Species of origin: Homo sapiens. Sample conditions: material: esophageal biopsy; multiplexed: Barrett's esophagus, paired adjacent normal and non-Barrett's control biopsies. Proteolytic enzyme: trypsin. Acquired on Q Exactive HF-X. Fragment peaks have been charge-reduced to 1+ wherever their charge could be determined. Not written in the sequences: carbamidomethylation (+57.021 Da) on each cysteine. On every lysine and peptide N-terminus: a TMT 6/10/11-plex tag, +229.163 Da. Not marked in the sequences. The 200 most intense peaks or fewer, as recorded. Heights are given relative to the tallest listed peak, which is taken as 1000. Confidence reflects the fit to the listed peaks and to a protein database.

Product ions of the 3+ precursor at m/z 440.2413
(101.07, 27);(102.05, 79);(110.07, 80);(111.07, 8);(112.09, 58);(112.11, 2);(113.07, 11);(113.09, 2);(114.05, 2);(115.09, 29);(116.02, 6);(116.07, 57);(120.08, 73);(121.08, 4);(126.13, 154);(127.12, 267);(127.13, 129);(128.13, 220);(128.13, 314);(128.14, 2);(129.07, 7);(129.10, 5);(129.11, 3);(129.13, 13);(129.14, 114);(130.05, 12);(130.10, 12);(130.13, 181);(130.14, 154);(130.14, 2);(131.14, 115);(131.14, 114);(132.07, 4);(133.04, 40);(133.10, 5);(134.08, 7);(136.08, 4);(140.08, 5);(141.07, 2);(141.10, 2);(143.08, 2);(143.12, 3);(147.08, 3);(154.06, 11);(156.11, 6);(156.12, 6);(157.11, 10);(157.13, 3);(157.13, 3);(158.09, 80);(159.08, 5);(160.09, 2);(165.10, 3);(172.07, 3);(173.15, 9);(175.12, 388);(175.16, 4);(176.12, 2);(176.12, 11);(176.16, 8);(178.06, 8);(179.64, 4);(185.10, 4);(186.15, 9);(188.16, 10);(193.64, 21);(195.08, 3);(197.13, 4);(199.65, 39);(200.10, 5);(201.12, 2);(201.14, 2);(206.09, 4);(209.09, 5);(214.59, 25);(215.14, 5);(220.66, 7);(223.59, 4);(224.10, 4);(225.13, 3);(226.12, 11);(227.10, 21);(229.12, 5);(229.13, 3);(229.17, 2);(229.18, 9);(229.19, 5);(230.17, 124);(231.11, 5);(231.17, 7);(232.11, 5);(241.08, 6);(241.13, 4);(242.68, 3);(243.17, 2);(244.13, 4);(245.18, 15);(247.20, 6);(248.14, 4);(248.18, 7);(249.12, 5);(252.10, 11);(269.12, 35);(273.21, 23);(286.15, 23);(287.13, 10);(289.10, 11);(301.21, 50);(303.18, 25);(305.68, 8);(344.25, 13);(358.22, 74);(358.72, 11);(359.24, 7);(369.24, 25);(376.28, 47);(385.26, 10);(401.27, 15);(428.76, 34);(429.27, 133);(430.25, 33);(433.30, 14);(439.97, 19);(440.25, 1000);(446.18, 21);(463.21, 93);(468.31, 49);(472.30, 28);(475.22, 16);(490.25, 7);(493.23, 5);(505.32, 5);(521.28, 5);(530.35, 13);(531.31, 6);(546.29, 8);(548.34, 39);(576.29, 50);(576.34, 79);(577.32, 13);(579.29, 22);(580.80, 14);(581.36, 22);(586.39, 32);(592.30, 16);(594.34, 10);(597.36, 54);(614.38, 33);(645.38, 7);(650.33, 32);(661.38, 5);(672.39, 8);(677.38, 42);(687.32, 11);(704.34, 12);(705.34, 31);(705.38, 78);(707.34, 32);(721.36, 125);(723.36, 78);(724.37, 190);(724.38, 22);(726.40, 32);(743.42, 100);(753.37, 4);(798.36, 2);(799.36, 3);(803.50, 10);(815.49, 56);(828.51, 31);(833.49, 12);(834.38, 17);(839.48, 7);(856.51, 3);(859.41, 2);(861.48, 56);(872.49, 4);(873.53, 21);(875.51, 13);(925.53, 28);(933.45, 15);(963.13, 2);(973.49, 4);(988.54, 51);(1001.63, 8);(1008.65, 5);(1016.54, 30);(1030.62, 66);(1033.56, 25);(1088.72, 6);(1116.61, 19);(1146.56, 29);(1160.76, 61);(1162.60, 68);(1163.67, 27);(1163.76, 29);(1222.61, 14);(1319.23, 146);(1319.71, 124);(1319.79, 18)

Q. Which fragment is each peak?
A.
175.12	y1
128.13	tag reporter
127.12	tag reporter
128.13	tag reporter
130.13	tag reporter
126.13	tag reporter
130.14	tag reporter
127.13	tag reporter
230.17	cleaved tag
131.14	tag reporter
131.14	tag reporter
129.14	tag reporter
743.42	b4
463.21	y3
158.09	y1-NH3
102.05	immonium E
112.09	immonium R-NH3
597.36	b3-NH3
988.54	a6
576.29	y4
468.31	b2-NH3
133.04	immonium C(cam)
428.76	b5^2
614.38	b3
726.40	b4-NH3
586.39	a3
828.51	a5
705.34	y5
1016.54	b6
101.07	immonium Q
303.18	y2
286.15	y2-NH3
193.64	b1^2
446.18	y3-NH3
834.38	y6
933.45	y7
129.13	tag reporter
176.12	y1 M+1
687.32	y5-H2O
157.11	y1-H2O
231.17	cleaved tag M+1
839.48	b5-NH3
232.11	y3^2
223.59	y3-NH3^2
129.11	immonium R
856.51	b5
243.17	b2^2
128.14	tag reporter
113.09	immonium R-NH3 M+1
130.14	tag reporter

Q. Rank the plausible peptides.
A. RVEELCQR
Est. probability: 99%
Runners-up: none

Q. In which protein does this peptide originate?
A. E3 ubiquitin-protein ligase BRE1B (RNF40, O75150), residues 205 to 212.

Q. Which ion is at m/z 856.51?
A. m/z: 856.51 | Ion: b5 | Description: the first 5 residues (RVEEL), charge 1+

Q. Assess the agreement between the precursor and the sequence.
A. The m/z calculates to 440.2415, so the error is -0.4 ppm.

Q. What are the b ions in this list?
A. b1, b2, b3, b4, b5 and b6.